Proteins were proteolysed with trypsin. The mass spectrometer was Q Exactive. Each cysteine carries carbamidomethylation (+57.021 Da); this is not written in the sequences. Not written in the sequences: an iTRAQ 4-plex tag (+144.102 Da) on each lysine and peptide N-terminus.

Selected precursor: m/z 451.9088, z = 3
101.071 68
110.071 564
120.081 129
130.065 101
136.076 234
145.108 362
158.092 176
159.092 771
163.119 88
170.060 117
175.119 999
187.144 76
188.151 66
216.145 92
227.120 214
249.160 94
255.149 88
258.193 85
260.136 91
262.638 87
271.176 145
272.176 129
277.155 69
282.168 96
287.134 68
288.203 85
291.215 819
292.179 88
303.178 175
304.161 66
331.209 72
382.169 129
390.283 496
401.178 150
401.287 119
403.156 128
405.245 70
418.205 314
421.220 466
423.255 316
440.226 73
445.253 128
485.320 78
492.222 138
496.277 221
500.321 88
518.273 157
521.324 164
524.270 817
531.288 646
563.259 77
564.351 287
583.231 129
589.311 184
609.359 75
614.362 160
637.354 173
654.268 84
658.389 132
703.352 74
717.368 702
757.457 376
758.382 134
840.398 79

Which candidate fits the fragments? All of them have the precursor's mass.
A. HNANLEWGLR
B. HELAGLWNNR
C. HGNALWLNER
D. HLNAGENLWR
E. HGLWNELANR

Chosen: C (HGNALWLNER).

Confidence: 99%
Annotation: 110.071 -> H immonium, 145.108 -> intact tag, 158.092 -> y1-NH3, 159.092 -> W immonium, 175.119 -> y1, 227.120 -> b3^2, 262.638 -> b4^2, 282.168 -> b1, 287.134 -> y2-NH3, 304.161 -> y2, 401.178 -> y3-NH3, 418.205 -> y3, 496.277 -> a4, 524.270 -> b4, 531.288 -> y4, 609.359 -> a5, 637.354 -> b5, 717.368 -> y5